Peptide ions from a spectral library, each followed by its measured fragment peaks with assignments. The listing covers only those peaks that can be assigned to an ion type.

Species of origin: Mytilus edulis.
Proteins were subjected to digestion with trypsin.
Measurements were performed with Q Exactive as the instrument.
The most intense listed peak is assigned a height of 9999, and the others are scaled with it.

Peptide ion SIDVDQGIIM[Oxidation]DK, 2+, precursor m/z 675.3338
101.071/1219 Imm-Q, 129.102/1096 y_1-H2O, 130.086/446 y_1-NH3, 143.117/306 internal GI-CO, 147.113/934 y_1, 171.113/155 internal GI,
173.128/9999 a_2, 183.113/225 b_2-H2O, 187.107/2060 internal DV-CO, 201.123/2988 b_2, 215.102/1005 internal DV, 229.118/514 internal ID,
244.092/1086 internal DQ, 262.139/650 y_2, 263.067/254 internal M[Oxidation]D, 298.140/306 b_3-H2O, 299.171/120 internal QGI, 301.114/706 internal DQG,
316.149/4179 b_3, 330.128/268 internal DVD, 343.160/1108 internal VDQ, 345.176/829 y_3-CH4SO, 376.150/267 internal IM[Oxidation]D, 409.174/2301 y_3,
414.195/440 internal DQGI, 415.214/250 b_4, 431.229/125 internal GIIM[Oxidation], 458.259/1022 y_4-CH4SO, 522.257/2087 y_4, 530.239/111 b_5,
571.346/114 y_5-CH4SO, 692.364/1783 y_6, 756.419/361 y_7-CH4SO, 803.396/977 y_7-NH3, 820.422/617 y_7, 871.449/1705 y_8-CH4SO,
918.426/144 y_8-NH3, 935.449/1750 y_8, 1034.516/547 y_9, 1085.543/1334 y_10-CH4SO, 1149.540/1763 y_10
Confidence in the match: 0.99

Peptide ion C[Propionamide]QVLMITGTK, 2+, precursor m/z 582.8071
84.044/2386 Imm-Q-NH3, 84.081/3960 Imm-K-NH3, 86.096/9999 Imm-L/I, 101.071/2093 Imm-Q, 104.053/1049 Imm-M, 129.102/4172 y_1-H2O,
130.086/1623 y_1-NH3, 147.058/4231 a_1, 147.112/3388 y_1, 248.158/355 y_2, 286.084/1222 b_2-NH3, 303.111/5048 b_2,
305.183/2046 y_3, 344.198/880 internal VLM, 346.180/395 internal MIT, 388.220/347 y_4-H2O, 402.178/1815 b_3, 406.227/4274 y_4,
486.778/340 y_9-H2O 2+, 501.300/423 y_5-H2O, 519.314/2141 y_5, 650.347/2522 y_6, 763.434/4316 y_7, 862.503/4047 y_8,
973.529/878 y_9-NH3, 990.566/360 y_9
Confidence in the match: 0.90

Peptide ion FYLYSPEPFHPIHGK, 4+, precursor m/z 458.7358
129.102/2302 y_1-H2O, 130.086/1080 y_1-NH3, 136.075/9999 Imm-Y, 147.113/1423 y_1, 157.097/365 internal SP-CO, 185.092/500 internal SP,
186.124/923 y_2-H2O, 195.087/1211 internal HG, 199.107/3108 internal PE-CO, 204.134/2080 y_2, 217.133/2810 internal PF-CO, 227.103/2456 internal PE,
235.119/325 internal HP, 245.127/394 internal PF, 249.159/2693 internal YL-CO, 251.103/482 internal YS, 251.150/499 internal IH, 257.139/1025 internal FH-CO,
276.168/817 y_5 2+, 277.154/1576 internal YL, 283.144/8490 a_2, 285.134/1439 internal FH, 311.138/7607 b_2, 323.185/1465 y_3-H2O,
341.192/5839 y_3, 344.698/1826 y_6 2+, 346.175/380 internal LYS-H2O, 348.202/2412 internal HPI, 364.188/777 internal LYS, 382.188/2318 internal PFH,
405.225/308 internal PIHG, 424.222/2719 b_3, 454.277/1107 y_4, 466.758/3752 y_8 2+, 522.271/1584 y_9-H2O 2+, 551.330/9613 y_5,
592.322/851 internal PFHPI, 608.283/415 internal PEPFH, 688.388/2372 y_6, 729.381/402 internal PFHPIH, 835.452/1063 y_7, 932.506/2053 y_8
Confidence in the match: 0.99

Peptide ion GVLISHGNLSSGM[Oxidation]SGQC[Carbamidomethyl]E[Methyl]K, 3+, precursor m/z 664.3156
147.112/1520 y_1, 157.096/1261 b_2, 201.124/501 internal IS, 225.097/1586 internal SH, 270.180/2715 b_3, 450.199/6581 y_3,
561.237/1310 y_4-NH3, 578.264/968 y_4, 635.276/4921 y_5, 704.307/978 y_6-H2O, 705.280/1001 y_6-NH3, 722.315/9999 y_6,
778.422/4709 b_8, 805.346/986 y_7-CH4SO, 862.369/2768 y_8-CH4SO, 891.496/3271 b_9, 926.361/2179 y_8, 960.524/1393 b_10-H2O,
978.546/1032 b_10, 1013.397/2756 y_9, 1122.582/881 b_12
Confidence in the match: 0.90